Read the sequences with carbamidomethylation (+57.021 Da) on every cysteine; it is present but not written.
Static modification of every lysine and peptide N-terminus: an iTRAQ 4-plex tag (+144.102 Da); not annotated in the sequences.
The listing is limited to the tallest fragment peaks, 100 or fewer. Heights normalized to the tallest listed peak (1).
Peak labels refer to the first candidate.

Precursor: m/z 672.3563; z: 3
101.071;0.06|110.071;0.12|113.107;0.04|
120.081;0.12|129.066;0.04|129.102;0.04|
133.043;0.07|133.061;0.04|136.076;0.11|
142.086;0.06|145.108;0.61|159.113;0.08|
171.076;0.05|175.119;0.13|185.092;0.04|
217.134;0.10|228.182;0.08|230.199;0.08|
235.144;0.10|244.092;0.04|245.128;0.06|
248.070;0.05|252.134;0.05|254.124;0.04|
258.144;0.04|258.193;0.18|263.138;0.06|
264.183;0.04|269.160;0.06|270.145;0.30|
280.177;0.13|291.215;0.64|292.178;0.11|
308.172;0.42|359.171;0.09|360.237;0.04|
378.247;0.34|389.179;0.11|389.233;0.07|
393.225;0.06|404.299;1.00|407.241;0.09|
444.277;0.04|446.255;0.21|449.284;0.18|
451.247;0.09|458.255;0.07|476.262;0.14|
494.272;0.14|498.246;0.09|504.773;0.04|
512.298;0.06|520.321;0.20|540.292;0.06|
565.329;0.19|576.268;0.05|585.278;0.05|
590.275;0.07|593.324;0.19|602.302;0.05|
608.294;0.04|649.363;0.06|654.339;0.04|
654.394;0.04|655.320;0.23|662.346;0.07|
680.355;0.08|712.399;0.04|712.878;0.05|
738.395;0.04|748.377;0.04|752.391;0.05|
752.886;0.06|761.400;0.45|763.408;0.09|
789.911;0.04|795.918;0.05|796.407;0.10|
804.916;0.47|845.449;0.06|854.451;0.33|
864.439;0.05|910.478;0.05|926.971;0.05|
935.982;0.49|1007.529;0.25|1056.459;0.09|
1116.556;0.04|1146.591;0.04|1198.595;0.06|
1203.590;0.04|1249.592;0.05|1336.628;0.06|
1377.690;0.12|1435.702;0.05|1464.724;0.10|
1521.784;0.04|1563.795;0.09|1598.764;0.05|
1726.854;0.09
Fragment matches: 291.215: y1; 378.247: y2; 449.284: y3; 520.321: y4; 649.363: y5; 763.408: y6; 910.478: y7; 1007.529: y8; 712.878: y11^2+; 1521.784: y12; 761.400: y12^2+; 804.916: y13^2+; 854.451: y14^2+; 308.172: b1; 407.241: b2; 494.272: b3; 738.395: b5; 504.773: b7^2+; 748.377: b11^2+; 360.237: y2-18; 752.391: y12-18^2+; 752.886: y12-17^2+; 795.918: y13-18^2+; 796.407: y13-17^2+; 845.449: y14-18^2+; 389.233: b2-18; 476.262: b3-18; 280.177: a1; 185.092: internal SP; 217.134: internal PF-28; 244.092: internal NE; 245.128: internal PF; 359.171: internal PFN; 120.081: F immonium; 136.076: Y immonium; 145.108: intact tag
Leading candidate: YVSPFNRPFNEAASK
Certainty: 99%
Calculated mass: 2014.0516 Da
Precursor error: -2.2 ppm
Explained intensity: 48%
Order taken from the database: N6-R7

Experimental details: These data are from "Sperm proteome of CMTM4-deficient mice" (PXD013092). The origin of the sample is Mus musculus. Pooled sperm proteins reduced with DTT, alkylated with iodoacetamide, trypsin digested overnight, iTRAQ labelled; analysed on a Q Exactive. Conditions of this sample: material: sperm; itraq mix: Cmtm4 knockout and wild type. Digestion was done with trypsin. Measurements were performed with Q Exactive as the instrument.